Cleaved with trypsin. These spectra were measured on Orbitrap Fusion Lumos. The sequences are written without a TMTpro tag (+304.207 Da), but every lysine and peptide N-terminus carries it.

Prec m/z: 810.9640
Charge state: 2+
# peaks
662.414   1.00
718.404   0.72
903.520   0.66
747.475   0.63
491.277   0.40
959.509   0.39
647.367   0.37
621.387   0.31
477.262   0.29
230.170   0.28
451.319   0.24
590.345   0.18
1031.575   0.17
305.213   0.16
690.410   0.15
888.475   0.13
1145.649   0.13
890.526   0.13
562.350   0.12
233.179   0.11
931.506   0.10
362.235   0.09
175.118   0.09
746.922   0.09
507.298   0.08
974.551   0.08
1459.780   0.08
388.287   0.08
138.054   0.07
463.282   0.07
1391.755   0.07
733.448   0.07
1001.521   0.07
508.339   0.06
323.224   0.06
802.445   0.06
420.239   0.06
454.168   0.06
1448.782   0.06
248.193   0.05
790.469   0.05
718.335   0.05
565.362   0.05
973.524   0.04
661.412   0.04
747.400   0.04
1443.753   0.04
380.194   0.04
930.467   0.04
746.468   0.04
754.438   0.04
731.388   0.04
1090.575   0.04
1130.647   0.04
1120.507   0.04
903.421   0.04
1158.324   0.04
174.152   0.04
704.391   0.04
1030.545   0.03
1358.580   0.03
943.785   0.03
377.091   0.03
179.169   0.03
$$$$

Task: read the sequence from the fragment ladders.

Precursor record: m/z 810.9640 | charge 2+ | neutral mass 1619.913 Da.

y ladder as read from the C-terminus, with water plus a proton (19.018) as the base:
y1 451.319: +432.301 = K(+304.21)
y2 508.339: +57.020 = G
y3 565.362: +57.023 = G
y4 662.414: +97.052 = P
y5 733.448: +71.034 = A
y6 790.469: +57.021 = G
y7 903.520: +113.051 = P(+15.99)
y8 974.551: +71.031 = A
y9 1031.575: +57.024 = G
y10 1130.647: +99.072 = V
Last y ion to whole peptide (MH+): 490.27 = a gap consistent with W, or A + D, or E + G, after taking off the terminal +304.21

b-ion ladder, read starting at the N-terminus, from a single proton (1.007):
b1 362.235: +361.228 = G with the terminal +304.21
b2 491.277: +129.042 = E
b3 590.345: +99.068 = V
b4 647.367: +57.022 = G
b5 718.404: +71.037 = A
b 888.475: +170.071 = an unassigned stretch
b 959.509: +71.034 = A

GEVGAP(+15.99)GAPGGK is the matched peptide, and its calculated mass is 1619.913 Da.

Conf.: 0.90
Annotated peaks:
- intact tag, 305.213
- b(1), 362.235
- y(1), 451.319
- a(2), 463.282
- b(2), 491.277
- y(2), 508.339
- a(3), 562.350
- y(3), 565.362
- b(3), 590.345
- b(4), 647.367
- y(4), 662.414
- a(5), 690.410
- b(5), 718.404
- y(5), 733.448
- y(6), 790.469
- p-NH3++, 802.445
- b(7), 888.475
- y(7), 903.520
- b(8), 959.509
- y(8), 974.551
- y(9), 1031.575
- y(10), 1130.647